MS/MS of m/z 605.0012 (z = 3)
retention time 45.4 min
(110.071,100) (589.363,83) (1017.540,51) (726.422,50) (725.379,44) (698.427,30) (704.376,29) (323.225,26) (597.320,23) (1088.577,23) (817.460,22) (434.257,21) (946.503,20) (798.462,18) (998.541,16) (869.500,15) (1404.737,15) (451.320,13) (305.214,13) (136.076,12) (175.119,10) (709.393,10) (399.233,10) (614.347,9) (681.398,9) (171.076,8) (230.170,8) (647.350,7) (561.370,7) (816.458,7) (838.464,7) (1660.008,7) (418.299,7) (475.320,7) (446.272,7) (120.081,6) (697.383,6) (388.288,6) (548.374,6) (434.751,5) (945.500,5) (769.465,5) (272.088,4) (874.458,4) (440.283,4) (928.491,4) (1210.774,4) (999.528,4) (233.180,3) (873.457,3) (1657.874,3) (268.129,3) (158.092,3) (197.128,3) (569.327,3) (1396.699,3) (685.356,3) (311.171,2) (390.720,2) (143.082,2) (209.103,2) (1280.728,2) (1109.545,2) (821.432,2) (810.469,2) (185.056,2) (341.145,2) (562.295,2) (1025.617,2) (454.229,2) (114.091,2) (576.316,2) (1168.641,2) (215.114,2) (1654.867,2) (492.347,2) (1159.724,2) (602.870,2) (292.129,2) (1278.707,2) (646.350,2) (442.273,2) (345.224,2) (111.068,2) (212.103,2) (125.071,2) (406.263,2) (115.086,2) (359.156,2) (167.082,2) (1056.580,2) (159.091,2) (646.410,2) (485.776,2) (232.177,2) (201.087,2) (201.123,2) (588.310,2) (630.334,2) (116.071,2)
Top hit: [TMTpro]-IGNHAAEIGAETIGR (0.99)
Mods: a TMTpro tag on the N-terminus | Molecular formula: C71[13C]7H130N22[15N]2O25 | Calculated mass: 1811.9815 Da | Error: +0.2 ppm | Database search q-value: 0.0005 | Organism: Rattus norvegicus | Order not fixed by the main ion series: I8-G9, A10-E11, I13-G14
Peak annotations:
ion	m/z
imm. H	110.071
y1-NH3	158.092
y1	175.119
y2-NH3	215.114
tag ion	305.214
y3	345.224
internal-GAET	359.156
b5-NH3++	390.720
b5++	399.233
b1	418.299
b6++	434.751
y4	446.272
b2	475.320
a3	561.370
b3	589.363
y6	646.350
y7-H2O	685.356
a4	698.427
b4-NH3	709.393
b4	726.422
y8	816.458
y9	945.500

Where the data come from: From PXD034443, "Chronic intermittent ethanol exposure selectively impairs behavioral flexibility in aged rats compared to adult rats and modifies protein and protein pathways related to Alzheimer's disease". Sample species: Rattus norvegicus. Experimental condition: material: hippocampus; time: young adult (8 weeks old at start); tmt mix: ethanol gavage and water gavage rats; fraction: 21. Protease for the digest: trypsin. MS instrument: Q Exactive HF.